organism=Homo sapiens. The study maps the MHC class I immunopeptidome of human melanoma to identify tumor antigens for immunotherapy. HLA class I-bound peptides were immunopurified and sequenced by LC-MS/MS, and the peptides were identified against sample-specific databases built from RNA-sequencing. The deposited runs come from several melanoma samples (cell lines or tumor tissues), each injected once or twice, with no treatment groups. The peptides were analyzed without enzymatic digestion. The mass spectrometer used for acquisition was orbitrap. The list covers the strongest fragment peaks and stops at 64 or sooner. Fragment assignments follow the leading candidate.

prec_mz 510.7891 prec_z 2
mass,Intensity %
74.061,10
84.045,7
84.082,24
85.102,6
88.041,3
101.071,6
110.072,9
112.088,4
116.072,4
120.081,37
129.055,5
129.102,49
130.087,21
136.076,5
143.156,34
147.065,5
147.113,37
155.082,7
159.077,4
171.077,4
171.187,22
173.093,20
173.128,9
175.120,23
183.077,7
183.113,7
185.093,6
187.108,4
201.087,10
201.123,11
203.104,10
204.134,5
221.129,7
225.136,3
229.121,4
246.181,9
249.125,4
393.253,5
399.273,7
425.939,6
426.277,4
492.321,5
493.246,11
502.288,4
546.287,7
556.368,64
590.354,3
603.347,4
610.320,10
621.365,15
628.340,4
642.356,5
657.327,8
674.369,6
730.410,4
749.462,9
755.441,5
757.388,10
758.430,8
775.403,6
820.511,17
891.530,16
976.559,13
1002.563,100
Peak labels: 147.11 is y1 +K | 246.18 is y2 +V | 393.25 is y3 +F | 492.32 is y4 +V | 621.37 is y5 +E | 749.46 is y6 +K | 820.51 is y7 +A | 891.53 is y8 +A | 201.09 is b2 +EA | 628.34 is b6 | 775.40 is b7 +F | 129.10 is y1-H2O | 130.09 is y1-NH3 | 603.35 is y5-H2O | 183.08 is b2-H2O | 610.32 is b6-H2O | 757.39 is b7-H2O | 173.09 is a2 | 502.29 is precursor-NH3 2+ | 84.05 is imm(E-H2O) | 84.08 is imm(K-NH3) | 120.08 is imm(F)
Proposed sequence: EAAKEVFVK (prob. 99%)
Mods: none; Chemical formula: C47H77N11O14; Monoisotopic mass: 1019.5651 Da; Error: -1.5 ppm; Share of listed intensity explained: 41%; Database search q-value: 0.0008; Source protein: Nuclear pore complex protein Nup107 (NUP107, P57740); Residues the ladder does not order: none